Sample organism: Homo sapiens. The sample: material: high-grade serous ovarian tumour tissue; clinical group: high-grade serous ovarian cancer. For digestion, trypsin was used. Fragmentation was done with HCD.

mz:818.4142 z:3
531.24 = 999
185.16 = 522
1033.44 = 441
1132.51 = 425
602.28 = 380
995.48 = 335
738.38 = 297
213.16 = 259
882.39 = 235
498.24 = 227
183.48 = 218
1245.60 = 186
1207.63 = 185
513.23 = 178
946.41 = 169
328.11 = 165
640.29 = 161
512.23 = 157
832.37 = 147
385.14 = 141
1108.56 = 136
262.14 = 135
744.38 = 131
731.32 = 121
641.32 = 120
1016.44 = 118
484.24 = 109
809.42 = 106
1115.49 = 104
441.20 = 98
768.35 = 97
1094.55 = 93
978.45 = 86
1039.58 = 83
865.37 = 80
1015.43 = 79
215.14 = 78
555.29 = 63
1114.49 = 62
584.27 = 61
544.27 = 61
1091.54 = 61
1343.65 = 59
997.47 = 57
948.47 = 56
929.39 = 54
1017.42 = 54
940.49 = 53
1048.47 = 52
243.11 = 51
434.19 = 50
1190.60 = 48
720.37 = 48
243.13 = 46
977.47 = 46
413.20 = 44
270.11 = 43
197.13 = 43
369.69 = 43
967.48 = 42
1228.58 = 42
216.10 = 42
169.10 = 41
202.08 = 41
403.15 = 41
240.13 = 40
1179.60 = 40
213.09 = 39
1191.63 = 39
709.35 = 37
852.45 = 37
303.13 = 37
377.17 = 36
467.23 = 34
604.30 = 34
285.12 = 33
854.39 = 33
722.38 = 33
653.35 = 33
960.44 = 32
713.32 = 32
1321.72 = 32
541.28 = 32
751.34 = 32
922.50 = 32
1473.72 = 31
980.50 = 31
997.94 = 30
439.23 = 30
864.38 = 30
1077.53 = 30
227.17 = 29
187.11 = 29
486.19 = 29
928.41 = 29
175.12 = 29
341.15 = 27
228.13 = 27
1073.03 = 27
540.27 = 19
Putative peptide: VIPDDLAQQNLIVSNTEAPGDDK with an M+1 precursor
Est. probability: 90%
Modified residues: none; Formula: C104H170N28O40; Calculated mass: 2451.2129 Da; Share of listed intensity explained: 62%; Bond coverage: 17 of 22; Source protein: Desmocollin-2 (DSC2, Q02487); Location: 727-749; Organism: Homo sapiens; Observed mass: 2452.221 Da (M+1 peak)
Peaks accounted for: y2 at 262.14, y3 at 377.17, y4 at 434.19, y5 at 531.24, y6 at 602.28, y7 at 731.32, y8 at 832.37, y9 at 946.41, y10 at 1033.44, y11 at 1132.51, y12 at 1245.60, b2 at 213.16, b5 at 540.27, b6 at 653.35, b8 at 852.45, b9 at 980.50, b10 at 1094.55, b11 at 1207.63, y5-H2O at 513.23, y6-H2O at 584.27, y9-H2O at 928.41, y9-NH3 at 929.39, y10-H2O at 1015.43, y11-H2O at 1114.49, y11-NH3 at 1115.49, y18-NH3^2 at 948.47, b10-NH3 at 1077.53, b11-NH3 at 1190.60, a2 at 185.16, internal AP at 169.10, internal VS at 187.11, internal SN at 202.08, internal PD at 213.09, internal NT at 216.10, internal LI at 227.17, internal NL at 228.13, internal QN at 243.11, internal PGD at 270.11, internal SNT-H2O at 285.12, internal SNT at 303.13, internal PDD at 328.11, internal APGD at 341.15, internal PGDD at 385.14, internal IPDD at 441.20, internal PDDLA at 512.23, internal PDDLAQ at 640.29, y10-H2O 13C at 1016.44